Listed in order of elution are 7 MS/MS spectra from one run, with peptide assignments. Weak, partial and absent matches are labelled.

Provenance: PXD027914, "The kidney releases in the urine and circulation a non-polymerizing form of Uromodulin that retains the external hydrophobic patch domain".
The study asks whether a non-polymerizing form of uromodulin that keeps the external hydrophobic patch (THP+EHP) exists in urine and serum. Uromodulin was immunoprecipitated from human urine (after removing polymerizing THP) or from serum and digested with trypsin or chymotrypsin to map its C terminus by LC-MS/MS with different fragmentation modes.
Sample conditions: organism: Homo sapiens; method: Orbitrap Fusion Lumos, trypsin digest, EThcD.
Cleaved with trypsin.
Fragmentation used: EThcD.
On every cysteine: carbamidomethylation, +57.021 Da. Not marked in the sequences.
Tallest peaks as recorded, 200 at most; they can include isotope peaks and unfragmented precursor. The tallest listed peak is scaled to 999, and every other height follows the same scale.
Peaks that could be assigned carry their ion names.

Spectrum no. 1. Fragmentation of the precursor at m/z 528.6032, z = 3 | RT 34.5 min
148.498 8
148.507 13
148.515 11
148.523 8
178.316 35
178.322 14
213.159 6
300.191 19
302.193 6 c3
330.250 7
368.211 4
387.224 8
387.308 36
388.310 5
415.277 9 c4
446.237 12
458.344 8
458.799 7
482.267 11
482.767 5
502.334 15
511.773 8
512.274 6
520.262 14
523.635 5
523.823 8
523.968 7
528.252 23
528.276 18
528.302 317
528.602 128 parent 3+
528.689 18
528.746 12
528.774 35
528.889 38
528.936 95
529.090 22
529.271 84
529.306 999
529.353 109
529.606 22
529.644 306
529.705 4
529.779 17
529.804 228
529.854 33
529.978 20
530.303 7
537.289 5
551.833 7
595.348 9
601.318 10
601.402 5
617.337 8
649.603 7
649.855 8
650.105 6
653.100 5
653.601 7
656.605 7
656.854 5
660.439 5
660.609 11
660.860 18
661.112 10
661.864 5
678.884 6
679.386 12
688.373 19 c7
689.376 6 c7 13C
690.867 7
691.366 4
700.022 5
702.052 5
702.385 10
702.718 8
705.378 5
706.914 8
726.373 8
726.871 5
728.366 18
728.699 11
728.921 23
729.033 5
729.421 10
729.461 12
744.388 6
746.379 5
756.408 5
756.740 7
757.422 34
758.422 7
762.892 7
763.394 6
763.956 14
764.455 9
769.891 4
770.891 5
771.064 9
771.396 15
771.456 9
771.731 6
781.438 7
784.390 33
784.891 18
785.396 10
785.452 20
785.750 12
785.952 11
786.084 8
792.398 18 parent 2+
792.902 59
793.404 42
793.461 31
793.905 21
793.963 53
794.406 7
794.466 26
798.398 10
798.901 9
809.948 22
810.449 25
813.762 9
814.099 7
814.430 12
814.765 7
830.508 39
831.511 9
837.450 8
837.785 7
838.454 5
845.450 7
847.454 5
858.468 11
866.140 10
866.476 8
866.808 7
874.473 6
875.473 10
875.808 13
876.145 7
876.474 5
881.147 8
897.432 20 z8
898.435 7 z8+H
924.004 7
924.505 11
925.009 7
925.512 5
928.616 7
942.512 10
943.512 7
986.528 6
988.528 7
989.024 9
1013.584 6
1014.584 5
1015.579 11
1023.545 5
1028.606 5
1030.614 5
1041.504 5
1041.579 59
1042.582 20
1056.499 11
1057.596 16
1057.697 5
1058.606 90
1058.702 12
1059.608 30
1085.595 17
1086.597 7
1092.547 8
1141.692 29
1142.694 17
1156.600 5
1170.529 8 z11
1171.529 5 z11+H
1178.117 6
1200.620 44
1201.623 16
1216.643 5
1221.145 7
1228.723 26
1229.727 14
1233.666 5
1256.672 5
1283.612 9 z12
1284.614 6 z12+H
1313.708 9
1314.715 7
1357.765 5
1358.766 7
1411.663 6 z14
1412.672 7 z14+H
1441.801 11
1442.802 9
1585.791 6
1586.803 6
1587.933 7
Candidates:
1) RAGLDASEGVHWASK, leaning
Looks chimeric with: VLVESAVQGR, 2+, precursor 529.30. Ions: b2 at 213.159, b5 at 528.302, y5 at 530.303, y6 at 617.337, y7 at 746.379, y8 at 845.450

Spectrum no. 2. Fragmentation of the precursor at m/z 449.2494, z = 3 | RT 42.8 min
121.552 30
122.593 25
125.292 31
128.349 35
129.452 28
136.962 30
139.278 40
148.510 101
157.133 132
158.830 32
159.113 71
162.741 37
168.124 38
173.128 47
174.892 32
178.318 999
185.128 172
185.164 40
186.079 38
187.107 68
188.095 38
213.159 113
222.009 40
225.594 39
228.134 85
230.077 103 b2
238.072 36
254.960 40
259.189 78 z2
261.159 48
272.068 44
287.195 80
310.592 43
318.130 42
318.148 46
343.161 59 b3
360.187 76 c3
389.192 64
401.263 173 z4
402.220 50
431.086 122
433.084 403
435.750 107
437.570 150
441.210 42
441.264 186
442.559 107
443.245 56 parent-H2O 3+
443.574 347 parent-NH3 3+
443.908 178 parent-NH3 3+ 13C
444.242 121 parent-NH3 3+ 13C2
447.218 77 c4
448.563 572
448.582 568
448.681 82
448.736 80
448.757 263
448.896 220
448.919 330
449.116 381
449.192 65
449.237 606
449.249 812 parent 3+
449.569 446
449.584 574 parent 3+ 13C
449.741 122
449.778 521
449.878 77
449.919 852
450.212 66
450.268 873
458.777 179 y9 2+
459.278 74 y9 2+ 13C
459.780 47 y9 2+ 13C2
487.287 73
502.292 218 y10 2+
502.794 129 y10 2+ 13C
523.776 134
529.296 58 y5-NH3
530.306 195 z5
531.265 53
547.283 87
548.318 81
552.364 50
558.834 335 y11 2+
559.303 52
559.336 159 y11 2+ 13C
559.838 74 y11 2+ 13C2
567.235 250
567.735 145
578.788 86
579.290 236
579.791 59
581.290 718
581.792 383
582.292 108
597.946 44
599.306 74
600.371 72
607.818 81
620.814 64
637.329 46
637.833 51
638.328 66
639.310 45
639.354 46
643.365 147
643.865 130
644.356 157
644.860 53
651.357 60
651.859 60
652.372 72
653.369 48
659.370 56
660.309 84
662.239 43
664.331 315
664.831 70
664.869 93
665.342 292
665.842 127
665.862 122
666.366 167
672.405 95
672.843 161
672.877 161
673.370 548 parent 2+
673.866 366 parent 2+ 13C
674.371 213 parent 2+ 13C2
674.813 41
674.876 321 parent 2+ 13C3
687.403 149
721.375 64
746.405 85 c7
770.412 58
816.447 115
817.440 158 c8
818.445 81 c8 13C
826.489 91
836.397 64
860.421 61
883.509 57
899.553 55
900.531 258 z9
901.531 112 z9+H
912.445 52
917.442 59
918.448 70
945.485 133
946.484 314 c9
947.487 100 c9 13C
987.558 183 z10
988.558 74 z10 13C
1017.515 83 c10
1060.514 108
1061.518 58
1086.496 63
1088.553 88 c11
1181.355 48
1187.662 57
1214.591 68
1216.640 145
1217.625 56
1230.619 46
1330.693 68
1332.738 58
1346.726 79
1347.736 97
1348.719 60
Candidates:
1) DNLSLVSAEAAKK, confident
Modified residues: none | Elemental formula: C57H100N16O21 | Calculated monoisotopic mass: 1344.7249 Da | Precursor error: +1.1 ppm | Intensity explained: 29%

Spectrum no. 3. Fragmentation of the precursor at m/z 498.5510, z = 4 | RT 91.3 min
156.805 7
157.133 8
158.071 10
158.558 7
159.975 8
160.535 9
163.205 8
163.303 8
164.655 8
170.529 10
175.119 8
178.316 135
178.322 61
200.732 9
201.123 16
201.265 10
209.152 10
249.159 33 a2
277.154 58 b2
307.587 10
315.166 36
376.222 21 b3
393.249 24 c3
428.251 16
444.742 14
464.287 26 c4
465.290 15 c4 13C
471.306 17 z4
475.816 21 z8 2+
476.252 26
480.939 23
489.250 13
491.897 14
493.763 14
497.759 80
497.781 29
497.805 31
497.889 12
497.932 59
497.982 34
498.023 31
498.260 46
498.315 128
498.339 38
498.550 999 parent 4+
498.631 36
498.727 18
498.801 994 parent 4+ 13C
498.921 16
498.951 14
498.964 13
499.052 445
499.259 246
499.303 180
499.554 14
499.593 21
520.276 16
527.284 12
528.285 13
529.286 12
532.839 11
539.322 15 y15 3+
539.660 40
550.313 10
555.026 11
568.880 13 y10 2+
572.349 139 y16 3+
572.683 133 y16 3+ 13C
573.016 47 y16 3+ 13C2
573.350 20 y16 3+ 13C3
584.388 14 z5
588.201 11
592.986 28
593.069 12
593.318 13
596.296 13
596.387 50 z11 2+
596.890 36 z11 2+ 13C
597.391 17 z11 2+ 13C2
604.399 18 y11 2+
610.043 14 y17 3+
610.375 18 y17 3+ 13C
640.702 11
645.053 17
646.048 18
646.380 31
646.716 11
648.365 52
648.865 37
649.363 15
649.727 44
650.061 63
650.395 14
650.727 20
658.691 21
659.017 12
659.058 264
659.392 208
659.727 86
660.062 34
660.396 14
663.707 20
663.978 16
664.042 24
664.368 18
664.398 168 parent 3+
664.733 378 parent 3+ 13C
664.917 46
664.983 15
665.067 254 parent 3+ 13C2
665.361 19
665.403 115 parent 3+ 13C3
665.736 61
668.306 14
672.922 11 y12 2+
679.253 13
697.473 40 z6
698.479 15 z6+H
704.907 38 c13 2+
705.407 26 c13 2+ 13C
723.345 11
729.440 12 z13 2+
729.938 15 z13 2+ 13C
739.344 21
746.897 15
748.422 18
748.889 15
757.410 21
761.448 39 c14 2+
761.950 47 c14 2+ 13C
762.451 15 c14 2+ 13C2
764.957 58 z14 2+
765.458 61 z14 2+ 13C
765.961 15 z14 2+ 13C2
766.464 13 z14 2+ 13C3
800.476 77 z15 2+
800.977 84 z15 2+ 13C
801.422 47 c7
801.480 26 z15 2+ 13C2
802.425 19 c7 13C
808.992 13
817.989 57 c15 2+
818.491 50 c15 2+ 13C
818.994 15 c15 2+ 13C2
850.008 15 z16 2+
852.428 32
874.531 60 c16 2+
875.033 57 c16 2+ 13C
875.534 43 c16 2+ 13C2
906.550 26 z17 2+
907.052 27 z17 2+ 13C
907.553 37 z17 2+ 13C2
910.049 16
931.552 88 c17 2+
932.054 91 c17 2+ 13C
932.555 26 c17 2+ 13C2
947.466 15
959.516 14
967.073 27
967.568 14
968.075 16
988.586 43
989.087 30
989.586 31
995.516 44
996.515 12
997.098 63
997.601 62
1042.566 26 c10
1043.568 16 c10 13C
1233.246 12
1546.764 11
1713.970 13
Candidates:
1) YLVAAEHAGIRPLLLLNK, confident
Modified residues: none | Elemental formula: C93H155N25O23 | Calculated monoisotopic mass: 1990.1728 Da | Precursor error: +1.1 ppm | Intensity explained: 55%

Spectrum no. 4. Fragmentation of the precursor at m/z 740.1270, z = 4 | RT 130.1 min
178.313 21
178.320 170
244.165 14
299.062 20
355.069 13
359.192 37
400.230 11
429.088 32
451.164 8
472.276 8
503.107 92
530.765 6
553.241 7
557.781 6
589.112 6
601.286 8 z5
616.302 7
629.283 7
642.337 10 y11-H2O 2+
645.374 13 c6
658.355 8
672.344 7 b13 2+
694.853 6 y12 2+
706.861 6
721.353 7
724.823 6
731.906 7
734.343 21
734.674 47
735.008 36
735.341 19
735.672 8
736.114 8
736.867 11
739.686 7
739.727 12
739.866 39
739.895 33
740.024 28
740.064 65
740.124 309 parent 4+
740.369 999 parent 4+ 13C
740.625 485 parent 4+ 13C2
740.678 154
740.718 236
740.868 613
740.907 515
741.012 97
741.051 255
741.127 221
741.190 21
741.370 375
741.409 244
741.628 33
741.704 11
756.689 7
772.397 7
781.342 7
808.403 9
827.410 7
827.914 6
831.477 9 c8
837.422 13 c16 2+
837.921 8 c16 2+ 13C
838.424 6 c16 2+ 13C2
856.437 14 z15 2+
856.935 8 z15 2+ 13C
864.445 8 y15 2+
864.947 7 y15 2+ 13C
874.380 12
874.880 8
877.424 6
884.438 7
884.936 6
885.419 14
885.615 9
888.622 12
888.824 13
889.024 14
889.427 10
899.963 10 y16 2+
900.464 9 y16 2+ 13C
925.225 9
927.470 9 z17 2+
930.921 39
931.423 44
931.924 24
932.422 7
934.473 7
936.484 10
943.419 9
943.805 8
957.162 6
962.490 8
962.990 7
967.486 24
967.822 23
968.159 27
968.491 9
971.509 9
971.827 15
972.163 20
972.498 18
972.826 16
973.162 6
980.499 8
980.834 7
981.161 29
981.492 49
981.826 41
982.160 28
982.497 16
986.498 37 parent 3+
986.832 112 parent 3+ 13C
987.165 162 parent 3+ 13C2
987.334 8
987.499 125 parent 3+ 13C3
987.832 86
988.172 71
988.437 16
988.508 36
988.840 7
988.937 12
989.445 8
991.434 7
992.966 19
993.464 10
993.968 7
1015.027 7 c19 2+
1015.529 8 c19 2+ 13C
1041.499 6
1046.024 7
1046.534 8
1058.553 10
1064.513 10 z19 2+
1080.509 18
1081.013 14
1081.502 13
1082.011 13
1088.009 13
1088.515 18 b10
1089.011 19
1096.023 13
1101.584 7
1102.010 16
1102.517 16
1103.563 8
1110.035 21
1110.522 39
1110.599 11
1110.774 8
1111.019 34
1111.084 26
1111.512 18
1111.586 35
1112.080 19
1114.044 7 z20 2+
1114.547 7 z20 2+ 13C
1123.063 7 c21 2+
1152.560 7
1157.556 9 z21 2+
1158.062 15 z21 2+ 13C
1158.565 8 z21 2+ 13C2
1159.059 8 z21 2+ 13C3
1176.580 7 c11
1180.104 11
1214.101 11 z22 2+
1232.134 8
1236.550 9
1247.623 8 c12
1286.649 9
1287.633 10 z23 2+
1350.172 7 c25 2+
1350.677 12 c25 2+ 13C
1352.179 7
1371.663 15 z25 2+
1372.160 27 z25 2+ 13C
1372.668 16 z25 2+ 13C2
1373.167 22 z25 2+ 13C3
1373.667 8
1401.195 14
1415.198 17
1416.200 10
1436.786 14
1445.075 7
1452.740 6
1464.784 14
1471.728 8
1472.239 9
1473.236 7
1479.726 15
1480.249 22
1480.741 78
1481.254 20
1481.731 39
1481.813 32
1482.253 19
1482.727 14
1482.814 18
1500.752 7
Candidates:
1) AKAPM[Oxidation]ISVNCAAIPESLIESELFGHEK, confident
Modified residues: oxidation on M5 | Elemental formula: C129H209N33O42S2 | Calculated monoisotopic mass: 2956.4674 Da | Precursor error: +3.9 ppm | Intensity explained: 33%

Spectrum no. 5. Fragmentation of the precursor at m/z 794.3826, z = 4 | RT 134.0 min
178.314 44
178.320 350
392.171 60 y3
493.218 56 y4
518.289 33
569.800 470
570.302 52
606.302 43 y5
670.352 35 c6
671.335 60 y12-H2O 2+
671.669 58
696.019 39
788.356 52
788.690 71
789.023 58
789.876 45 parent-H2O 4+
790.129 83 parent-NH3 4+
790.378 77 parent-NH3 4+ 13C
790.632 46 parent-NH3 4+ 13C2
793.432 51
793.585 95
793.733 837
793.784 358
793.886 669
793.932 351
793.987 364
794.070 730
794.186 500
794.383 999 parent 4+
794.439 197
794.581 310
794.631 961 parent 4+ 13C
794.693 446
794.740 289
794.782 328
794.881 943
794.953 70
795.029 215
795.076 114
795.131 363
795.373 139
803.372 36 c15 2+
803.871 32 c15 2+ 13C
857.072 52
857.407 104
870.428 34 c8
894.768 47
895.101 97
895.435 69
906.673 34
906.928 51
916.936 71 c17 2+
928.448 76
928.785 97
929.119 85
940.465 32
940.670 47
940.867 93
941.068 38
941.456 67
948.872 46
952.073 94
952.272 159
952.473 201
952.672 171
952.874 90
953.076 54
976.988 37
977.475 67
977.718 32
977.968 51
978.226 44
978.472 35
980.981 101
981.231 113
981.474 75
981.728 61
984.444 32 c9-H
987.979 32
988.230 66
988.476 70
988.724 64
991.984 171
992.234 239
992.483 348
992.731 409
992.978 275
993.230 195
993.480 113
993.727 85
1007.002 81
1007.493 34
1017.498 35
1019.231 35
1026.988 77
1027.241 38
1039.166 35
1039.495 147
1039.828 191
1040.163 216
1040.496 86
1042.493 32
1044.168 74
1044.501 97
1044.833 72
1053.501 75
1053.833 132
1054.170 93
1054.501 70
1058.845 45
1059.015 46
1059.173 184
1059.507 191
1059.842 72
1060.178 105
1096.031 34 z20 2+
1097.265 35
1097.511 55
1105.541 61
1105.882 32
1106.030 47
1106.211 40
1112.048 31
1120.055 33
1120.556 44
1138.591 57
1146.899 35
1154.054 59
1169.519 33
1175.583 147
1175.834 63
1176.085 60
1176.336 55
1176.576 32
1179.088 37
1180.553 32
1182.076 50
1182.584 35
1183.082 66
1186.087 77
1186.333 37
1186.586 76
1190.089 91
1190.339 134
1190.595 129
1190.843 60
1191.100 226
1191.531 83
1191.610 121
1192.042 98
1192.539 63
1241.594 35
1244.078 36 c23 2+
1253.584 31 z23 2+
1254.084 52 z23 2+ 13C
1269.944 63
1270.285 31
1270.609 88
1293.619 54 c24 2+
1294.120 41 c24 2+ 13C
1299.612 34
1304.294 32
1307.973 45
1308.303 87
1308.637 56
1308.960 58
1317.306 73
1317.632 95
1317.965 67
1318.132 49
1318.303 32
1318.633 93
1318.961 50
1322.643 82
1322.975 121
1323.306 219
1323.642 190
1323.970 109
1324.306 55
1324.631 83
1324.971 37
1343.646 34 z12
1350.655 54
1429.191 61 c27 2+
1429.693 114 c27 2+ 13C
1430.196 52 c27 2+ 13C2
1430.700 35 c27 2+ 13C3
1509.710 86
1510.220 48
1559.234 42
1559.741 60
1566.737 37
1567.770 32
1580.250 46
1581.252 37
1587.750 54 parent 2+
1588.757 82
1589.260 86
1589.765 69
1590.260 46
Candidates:
1) SPNPEKAEDSASFLDNINPDSLQVLTGCR, fairly confident
Modified residues: only the fixed ones | Elemental formula: C133H212N38O50S | Calculated monoisotopic mass: 3173.4935 Da | Precursor error: +2.4 ppm | Intensity explained: 14%

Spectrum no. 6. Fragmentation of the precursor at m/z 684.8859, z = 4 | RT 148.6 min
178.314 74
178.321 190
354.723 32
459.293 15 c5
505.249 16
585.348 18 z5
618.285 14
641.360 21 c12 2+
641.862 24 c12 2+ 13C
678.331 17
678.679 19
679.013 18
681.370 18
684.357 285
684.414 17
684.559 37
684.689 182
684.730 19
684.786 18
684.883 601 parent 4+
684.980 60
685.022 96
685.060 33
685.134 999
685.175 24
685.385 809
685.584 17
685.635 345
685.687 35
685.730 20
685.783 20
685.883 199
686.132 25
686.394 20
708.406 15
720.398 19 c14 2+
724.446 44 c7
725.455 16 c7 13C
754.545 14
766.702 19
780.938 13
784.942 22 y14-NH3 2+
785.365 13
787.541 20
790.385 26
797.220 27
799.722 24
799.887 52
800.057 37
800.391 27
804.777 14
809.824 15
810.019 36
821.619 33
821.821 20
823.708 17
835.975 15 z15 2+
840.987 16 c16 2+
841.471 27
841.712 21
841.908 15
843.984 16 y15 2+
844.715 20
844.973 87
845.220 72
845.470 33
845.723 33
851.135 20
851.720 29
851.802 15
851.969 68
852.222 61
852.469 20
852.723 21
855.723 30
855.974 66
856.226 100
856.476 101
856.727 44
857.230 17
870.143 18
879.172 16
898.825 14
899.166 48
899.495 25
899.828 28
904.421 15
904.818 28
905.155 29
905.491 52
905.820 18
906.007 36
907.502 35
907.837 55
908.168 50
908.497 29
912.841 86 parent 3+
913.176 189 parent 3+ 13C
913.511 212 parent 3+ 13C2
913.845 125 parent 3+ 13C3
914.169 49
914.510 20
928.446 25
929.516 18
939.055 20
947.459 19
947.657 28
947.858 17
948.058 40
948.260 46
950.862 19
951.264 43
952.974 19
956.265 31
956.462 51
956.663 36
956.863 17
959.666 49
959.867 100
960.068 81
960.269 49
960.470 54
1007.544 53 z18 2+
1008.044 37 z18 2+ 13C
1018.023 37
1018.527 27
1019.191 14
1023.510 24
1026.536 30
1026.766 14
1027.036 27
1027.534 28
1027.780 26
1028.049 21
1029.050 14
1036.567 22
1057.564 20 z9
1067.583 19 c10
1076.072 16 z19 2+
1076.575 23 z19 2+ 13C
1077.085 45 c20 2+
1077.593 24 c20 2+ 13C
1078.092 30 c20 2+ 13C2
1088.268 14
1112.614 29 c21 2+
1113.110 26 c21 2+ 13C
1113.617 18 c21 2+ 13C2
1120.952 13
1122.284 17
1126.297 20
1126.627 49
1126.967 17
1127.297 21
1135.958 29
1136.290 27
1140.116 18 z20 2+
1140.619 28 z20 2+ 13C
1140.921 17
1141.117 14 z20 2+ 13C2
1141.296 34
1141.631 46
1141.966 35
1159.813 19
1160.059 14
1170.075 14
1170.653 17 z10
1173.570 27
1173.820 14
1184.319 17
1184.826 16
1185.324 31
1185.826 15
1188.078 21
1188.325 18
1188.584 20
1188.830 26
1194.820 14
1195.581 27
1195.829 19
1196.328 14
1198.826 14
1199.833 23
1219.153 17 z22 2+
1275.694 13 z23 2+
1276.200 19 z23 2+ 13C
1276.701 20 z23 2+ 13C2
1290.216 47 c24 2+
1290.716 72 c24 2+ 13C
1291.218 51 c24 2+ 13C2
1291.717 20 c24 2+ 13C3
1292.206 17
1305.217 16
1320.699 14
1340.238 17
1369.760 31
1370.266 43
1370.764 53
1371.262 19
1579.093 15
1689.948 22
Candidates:
1) IGIASKHDVETLSAKLEELTALLER, fairly confident
Modified residues: none | Elemental formula: C120H206N32O40 | Calculated monoisotopic mass: 2735.5069 Da | Precursor error: +2.8 ppm | Intensity explained: 22%

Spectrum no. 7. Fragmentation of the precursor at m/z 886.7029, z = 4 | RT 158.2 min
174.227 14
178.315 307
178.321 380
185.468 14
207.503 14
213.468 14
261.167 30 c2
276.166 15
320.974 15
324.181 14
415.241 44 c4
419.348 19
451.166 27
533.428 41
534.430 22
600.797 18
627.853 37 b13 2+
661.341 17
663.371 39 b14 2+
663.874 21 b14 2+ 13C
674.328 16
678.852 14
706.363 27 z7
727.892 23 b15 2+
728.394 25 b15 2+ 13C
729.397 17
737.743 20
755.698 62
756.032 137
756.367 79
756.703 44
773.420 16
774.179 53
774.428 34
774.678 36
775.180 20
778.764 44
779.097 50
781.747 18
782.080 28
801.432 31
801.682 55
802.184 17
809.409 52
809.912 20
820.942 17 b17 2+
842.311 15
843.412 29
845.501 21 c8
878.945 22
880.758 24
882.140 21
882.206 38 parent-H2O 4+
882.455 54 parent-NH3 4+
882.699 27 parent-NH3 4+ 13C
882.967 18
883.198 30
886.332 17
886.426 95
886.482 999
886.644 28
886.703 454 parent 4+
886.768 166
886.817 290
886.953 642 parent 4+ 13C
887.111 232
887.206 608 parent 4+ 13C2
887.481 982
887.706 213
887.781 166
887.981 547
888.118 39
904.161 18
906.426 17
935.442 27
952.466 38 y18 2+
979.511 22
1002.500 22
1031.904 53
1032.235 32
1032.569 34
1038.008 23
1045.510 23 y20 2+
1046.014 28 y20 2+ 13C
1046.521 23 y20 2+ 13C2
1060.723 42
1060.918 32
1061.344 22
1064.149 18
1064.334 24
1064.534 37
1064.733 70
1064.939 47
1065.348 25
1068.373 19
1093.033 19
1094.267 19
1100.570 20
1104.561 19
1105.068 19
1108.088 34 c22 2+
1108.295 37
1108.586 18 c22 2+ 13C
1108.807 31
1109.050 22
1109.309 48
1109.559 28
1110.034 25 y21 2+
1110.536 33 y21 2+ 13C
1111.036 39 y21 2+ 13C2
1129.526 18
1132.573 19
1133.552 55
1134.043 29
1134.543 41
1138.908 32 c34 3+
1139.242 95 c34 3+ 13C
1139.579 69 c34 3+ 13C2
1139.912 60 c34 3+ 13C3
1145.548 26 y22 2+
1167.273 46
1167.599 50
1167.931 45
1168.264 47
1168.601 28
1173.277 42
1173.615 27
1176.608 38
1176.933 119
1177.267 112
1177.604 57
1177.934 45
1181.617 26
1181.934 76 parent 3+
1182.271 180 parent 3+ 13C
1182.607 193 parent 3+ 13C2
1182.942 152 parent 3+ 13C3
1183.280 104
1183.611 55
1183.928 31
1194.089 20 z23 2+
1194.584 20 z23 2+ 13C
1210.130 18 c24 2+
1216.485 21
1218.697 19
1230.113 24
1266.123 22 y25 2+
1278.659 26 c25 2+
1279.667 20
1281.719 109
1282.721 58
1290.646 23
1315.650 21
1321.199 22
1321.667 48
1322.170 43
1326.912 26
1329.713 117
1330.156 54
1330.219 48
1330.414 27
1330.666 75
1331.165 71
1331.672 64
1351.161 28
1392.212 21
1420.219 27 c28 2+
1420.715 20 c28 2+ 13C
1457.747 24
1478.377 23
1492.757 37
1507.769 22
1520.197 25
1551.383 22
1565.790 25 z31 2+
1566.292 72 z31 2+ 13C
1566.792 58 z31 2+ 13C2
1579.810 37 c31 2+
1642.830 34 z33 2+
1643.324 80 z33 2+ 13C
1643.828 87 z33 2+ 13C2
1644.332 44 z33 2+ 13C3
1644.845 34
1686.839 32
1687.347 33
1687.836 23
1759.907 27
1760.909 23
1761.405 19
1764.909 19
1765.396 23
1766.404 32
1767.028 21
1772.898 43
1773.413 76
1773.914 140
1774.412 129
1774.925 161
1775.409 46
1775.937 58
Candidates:
1) RSGPFVAINAGALAESVVESELFGHEPGAFTGAQK, fairly confident
Modified residues: none | Elemental formula: C158H243N43O50 | Calculated monoisotopic mass: 3542.7794 Da | Precursor error: +0.9 ppm | Intensity explained: 29%